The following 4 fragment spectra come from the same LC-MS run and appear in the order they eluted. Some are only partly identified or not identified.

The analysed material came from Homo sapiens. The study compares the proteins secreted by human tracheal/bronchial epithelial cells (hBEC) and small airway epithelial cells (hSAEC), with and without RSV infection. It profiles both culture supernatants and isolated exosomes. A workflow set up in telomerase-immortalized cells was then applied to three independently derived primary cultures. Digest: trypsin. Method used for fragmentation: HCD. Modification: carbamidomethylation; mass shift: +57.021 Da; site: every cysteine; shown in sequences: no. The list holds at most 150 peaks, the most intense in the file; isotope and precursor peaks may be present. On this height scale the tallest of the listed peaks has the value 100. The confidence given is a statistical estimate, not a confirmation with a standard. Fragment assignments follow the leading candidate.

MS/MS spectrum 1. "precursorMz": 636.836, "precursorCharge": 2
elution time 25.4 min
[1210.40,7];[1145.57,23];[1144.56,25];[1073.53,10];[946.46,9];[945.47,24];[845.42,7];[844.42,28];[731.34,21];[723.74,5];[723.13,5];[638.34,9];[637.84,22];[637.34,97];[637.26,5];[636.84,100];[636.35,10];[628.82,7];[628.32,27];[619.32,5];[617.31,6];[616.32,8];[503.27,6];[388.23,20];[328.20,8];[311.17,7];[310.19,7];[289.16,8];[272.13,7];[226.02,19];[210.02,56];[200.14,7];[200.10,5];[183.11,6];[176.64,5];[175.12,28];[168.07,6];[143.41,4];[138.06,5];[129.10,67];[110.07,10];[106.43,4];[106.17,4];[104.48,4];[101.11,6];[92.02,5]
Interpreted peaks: 636.84 is parent++ | 637.34 is parent++ M+1 | 175.12 is y1 | 844.42 is y7 | 628.32 is parent-NH3++ | 1144.56 is y10 | 945.47 is y8 | 1145.57 is y10 M+1 | 637.84 is parent++ M+2 | 731.34 is y6 | 388.23 is y3 | 1073.53 is y9 | 638.34 is parent++ M+3 | 328.20 is b3 | 616.32 is y5 | 289.16 is y2 | 311.17 is b3-NH3 | 272.13 is y2-NH3 | 310.19 is b3-H2O | 200.14 is b2 | 628.82 is parent-NH3++ M+1 | 183.11 is b2-NH3 | 101.11 is a1 | 200.10 is AQ internal
Peptide candidates:
1. KAQTLN(+0.98)NNVNR (prob. 85%)
2. KAQTLNNN(+0.98)VNR (prob. 10%)
Too few site-determining ions to place the modification firmly.
Matched intensity: 67% | Source protein: Laminin subunit alpha-3 (LAMA3, Q16787) | Order not fixed by the main ion series: none

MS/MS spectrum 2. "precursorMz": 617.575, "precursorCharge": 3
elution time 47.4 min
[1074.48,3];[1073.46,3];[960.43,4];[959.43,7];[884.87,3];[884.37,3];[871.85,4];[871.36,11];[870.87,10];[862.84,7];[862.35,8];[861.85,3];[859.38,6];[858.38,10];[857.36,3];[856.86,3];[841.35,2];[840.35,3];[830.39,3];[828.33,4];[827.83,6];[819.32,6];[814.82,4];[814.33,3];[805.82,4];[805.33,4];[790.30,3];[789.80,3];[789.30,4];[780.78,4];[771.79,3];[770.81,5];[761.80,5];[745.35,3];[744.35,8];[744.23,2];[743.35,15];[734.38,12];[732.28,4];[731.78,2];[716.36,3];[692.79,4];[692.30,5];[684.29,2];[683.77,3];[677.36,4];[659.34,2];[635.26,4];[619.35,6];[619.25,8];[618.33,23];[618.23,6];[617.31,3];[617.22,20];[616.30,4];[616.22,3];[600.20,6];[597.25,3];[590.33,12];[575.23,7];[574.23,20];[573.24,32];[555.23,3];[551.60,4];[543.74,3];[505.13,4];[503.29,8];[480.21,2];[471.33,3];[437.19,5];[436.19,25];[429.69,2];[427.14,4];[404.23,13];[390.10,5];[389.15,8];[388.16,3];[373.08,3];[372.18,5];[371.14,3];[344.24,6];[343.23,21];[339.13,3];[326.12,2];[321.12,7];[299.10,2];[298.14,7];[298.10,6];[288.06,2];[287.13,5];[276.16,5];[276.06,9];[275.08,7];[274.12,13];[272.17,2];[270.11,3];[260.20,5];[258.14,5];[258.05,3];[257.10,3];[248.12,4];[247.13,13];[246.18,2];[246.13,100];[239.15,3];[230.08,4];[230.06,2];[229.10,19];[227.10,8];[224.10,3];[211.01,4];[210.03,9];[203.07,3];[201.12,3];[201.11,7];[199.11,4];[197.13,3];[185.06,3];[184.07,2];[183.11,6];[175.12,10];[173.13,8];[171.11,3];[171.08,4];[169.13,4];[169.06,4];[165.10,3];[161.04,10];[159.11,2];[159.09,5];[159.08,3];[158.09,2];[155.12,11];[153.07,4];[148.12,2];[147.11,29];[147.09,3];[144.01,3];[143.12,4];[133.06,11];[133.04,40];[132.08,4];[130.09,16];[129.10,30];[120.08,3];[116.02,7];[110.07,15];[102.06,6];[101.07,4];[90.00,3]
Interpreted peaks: 246.13 is a2 | 133.04 is a1 | 573.24 is y4 | 129.10 is y1-H2O | 147.11 is y1 | 436.19 is y3 | 130.09 is y1-NH3 | 110.07 is Imm-H | 743.35 is y6 | 274.12 is b2 | 247.13 is a2 M+1 | 858.38 is y7 | 276.06 is CN(+0.98) internal | 744.35 is y6 M+1 | 959.43 is y8 | 275.08 is NC internal | 859.38 is y7 M+1 | 298.10 is HC internal | 102.06 is Imm-E | 287.13 is y4++ | 437.19 is y3 M+1 | 372.18 is y6++ | 258.14 is y2-H2O | 390.10 is NCN(+0.98) internal | 143.12 is GI-CO internal | 789.30 is y13++ | 505.13 is NCN(+0.98)D internal | 960.43 is y8 M+1 | 732.28 is y12++ | 230.08 is DN internal | 780.78 is y13-NH3++ | 427.14 is HCE internal | 388.16 is b3 | 1073.46 is y9 | 171.11 is GI internal | 371.14 is b3-NH3 | 555.23 is y4-H2O | 789.80 is y13++ M+1 | 790.30 is y13++ M+2 | 745.35 is y6 M+2 | 148.12 is y1 M+1 | 429.69 is y7++ | 480.21 is y8++ | 299.10 is HC internal M+1
Peptide candidates:
1. CLNCN(+0.98)DNTDGIHCEK (prob. 70%)
2. CLNCNDN(+0.98)TDGIHCEK (prob. 20%)
3. CLN(+0.98)CNDNTDGIHCEK (prob. 10%)
Too few site-determining ions to place the modification firmly.
Source protein: Laminin subunit gamma-2 (LAMC2, Q13753)

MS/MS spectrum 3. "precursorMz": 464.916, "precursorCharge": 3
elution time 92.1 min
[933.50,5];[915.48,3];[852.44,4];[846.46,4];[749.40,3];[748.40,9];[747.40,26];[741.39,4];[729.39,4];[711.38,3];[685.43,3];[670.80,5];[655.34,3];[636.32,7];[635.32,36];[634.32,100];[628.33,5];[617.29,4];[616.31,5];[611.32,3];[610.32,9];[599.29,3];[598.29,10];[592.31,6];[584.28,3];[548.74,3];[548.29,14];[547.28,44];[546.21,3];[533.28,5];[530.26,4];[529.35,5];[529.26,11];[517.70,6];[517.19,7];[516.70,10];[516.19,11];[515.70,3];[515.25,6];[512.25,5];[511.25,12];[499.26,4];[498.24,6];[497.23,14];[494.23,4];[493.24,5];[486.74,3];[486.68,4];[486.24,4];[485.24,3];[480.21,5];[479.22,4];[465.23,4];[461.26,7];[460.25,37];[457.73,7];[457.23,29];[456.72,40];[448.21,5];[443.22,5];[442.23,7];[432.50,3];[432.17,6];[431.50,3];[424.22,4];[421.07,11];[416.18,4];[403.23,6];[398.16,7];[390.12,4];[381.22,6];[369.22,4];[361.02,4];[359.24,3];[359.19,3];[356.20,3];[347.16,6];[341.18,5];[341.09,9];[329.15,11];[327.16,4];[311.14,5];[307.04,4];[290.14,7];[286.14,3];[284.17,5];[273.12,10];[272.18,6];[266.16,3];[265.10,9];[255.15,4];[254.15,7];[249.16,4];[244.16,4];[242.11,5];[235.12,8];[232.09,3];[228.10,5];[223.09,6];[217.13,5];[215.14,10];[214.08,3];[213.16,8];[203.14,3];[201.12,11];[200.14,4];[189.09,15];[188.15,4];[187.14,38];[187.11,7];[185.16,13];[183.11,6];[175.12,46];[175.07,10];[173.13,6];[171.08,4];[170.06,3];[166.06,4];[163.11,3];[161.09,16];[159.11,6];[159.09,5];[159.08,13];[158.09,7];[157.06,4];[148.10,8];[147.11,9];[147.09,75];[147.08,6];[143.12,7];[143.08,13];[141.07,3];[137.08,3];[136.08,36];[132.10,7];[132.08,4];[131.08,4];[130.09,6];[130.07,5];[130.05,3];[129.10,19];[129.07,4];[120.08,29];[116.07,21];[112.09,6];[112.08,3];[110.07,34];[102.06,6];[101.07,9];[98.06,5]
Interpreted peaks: 634.32 is y6 | 175.12 is y1 | 460.25 is y4 | 635.32 is y6 M+1 | 747.40 is y7 | 161.09 is a2 | 189.09 is b2 | 529.26 is b6-H2O | 329.15 is b4-H2O | 273.12 is y2-NH3 | 748.40 is y7 M+1 | 636.32 is y6 M+2 | 158.09 is y1-NH3 | 442.23 is b5-H2O | 290.14 is y2 | 461.26 is y4 M+1 | 403.23 is y3 | 347.16 is b4 | 112.09 is Imm-R-NH3 | 443.22 is y4-NH3 | 628.33 is b7-H2O | 228.10 is b3-H2O | 530.26 is y5-NH3 | 617.29 is y6-NH3 | 846.46 is b9 | 729.39 is y7-H2O | 171.08 is b2-H2O | 232.09 is SSG internal | 214.08 is SSG-H2O internal | 359.19 is GTIS internal | 915.48 is b10-H2O | 749.40 is y7 M+2 | 286.14 is GLD internal
Peptide candidates:
1. STGTISVISSGLDR (prob. 99%)
Matched intensity: 30% | Source protein: Cadherin-3 (CDH3, P22223) | Order not fixed by the main ion series: S1-T2, G3-T4, I5-V7

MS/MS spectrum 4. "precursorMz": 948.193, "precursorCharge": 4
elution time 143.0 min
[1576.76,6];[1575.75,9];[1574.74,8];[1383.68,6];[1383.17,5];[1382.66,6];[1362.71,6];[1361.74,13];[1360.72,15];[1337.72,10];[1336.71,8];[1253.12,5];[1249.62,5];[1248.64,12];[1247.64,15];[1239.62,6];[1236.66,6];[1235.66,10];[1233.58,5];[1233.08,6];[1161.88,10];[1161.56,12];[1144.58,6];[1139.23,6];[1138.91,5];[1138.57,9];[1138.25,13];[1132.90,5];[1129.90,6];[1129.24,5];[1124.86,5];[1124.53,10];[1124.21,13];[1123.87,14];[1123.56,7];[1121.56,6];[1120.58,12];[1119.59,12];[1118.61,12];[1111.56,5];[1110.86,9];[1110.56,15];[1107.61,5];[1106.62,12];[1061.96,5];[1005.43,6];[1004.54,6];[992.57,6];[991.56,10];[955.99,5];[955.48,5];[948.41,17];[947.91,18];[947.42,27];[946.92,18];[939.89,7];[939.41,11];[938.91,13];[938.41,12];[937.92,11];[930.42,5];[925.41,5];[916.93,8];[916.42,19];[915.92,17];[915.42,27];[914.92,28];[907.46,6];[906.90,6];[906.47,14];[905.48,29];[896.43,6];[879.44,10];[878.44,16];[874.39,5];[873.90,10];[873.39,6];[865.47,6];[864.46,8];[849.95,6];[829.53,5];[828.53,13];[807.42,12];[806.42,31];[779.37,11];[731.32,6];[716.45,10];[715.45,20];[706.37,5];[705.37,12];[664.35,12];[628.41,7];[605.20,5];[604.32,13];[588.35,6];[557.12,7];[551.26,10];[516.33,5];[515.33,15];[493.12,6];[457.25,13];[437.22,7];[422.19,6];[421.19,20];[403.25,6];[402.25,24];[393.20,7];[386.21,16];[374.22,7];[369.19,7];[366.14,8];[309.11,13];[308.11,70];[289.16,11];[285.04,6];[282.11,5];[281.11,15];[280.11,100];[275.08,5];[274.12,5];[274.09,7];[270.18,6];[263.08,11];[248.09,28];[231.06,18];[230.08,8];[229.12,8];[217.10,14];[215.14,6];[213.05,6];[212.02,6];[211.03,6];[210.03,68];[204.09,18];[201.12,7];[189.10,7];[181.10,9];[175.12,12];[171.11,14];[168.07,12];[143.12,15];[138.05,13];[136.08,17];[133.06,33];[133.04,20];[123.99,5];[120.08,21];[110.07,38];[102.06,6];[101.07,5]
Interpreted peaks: 280.11 is a2 | 308.11 is b2 | 110.07 is Imm-H | 806.42 is y7 | 905.48 is y8 | 120.08 is Imm-F | 421.19 is b3 | 133.04 is a1 | 136.08 is Imm-Y | 386.21 is y3 | 1247.64 is y11 | 1360.72 is y12 | 1110.56 is y20-H2O++ | 281.11 is a2 M+1 | 457.25 is y4 | 309.11 is b2 M+1 | 604.32 is y5 | 175.12 is y1 | 1118.61 is y10 | 807.42 is y7 M+1 | 705.37 is y6 | 1248.64 is y11 M+1 | 289.16 is y2 | 369.19 is y3-NH3 | 393.20 is a3 | 1004.54 is y9 | 102.06 is Imm-E | 422.19 is b3 M+1 | 706.37 is y6 M+1 | 101.07 is Imm-Q
Peptide candidates:
1. CFICNSQDPYHETLNPDSHLIENVVTTFAPNR picked at isotope +1 (prob. 90%)
Matched intensity: 32% | Source protein: Laminin subunit beta-1 (LAMB1, P07942) | Order not fixed by the main ion series: C1-F2, C4-L20